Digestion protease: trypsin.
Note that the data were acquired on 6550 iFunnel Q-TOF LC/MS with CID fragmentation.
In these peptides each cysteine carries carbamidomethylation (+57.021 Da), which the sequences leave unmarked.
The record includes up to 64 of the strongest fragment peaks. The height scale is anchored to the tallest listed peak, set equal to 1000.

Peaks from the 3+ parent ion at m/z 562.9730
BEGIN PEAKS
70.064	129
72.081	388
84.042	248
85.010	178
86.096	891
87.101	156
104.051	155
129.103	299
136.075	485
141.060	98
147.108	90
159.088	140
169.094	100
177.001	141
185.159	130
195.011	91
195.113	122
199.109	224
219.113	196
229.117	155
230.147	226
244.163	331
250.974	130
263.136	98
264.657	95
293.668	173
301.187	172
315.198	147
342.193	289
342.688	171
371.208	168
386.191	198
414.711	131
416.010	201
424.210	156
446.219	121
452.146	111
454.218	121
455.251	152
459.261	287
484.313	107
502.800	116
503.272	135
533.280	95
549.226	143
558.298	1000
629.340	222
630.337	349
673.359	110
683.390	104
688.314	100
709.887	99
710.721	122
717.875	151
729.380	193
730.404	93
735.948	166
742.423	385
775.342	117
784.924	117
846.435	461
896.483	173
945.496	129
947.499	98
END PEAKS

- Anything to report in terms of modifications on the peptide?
  Nope.

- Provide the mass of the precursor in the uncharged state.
  Neutral mass = 3 × (m/z − 1.00728) = 1685.897 Da.

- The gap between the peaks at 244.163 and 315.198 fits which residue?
  The distance between the peaks is 71.035, which fits the residue mass of alanine (A), 71.037.

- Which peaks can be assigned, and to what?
  m/z 244.163: y2
m/z 315.198: y3
m/z 558.298: y5
m/z 629.340: y6
m/z 742.423: y7
m/z 729.380: y14++
m/z 230.147: b2
m/z 455.251: b5
m/z 342.193: b7++
m/z 846.435: b8
m/z 945.496: b9
m/z 784.924: y15-NH3++
m/z 414.711: b8-H2O++
m/z 169.094: internal-PA
m/z 229.117: internal-VE
m/z 263.136: internal-YV
m/z 70.064: immonium P
m/z 72.081: immonium V
m/z 84.042: immonium E-H2O
m/z 86.096: immonium L/I
m/z 136.075: immonium Y
m/z 159.088: immonium W

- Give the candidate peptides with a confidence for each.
  TKPAGVEYVIAGWAPK (90%)

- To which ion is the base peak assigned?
  Ion: y5. m/z: 558.298. Corresponds to the last 5 residues (GWAPK), charge 1+.

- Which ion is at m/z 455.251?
  It is b5 at m/z 455.251: the first 5 residues (TKPAG), charge 1+.

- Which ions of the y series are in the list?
  y2, y3, y5, y6, y7 and y14.

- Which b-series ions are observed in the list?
  b2, b5, b7, b8 and b9.